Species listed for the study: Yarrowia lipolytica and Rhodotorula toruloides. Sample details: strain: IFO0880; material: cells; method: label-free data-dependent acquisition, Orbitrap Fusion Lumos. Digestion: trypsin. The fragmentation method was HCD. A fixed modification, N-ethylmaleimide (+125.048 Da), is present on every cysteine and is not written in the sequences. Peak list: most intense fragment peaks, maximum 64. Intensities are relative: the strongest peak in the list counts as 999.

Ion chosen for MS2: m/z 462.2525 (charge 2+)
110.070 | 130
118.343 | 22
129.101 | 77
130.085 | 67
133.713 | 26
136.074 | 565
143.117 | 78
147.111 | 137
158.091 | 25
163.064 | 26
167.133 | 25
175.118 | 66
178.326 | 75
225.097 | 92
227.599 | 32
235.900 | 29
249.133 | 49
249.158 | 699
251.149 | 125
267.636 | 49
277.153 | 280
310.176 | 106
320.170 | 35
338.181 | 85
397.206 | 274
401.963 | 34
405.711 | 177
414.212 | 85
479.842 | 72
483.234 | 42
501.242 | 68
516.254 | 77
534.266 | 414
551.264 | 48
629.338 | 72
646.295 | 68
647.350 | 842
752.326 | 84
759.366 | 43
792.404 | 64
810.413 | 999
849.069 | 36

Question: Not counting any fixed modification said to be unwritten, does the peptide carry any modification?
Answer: No.

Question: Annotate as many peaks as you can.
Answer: y1 (147.11); y2 (310.18); y3 (397.21); y4 (534.27); y4++ (267.64); y5 (647.35); y6 (810.41); y6++ (405.71); b2 (277.15); y1-H2O (129.10); y1-NH3 (130.09); y4-H2O (516.25); y5-H2O (629.34); y6-H2O (792.40); a2 (249.16); internal HS (225.10); internal LH (251.15); internal LHS-H2O (320.17); internal LHS (338.18); internal YLH (414.21); internal YLHS (501.24); imm(H) (110.07); imm(Y) (136.07)

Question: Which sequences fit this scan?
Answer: IYLHSYK (0.99)

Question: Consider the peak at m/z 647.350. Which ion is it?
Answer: Peak m/z 647.350 -> y5: the last 5 residues (LHSYK), charge 1+.

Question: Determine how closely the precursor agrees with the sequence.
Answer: Calculated m/z 462.2529 implies an error of -0.9 ppm.

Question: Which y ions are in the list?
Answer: y1, y2, y3, y4, y5 and y6.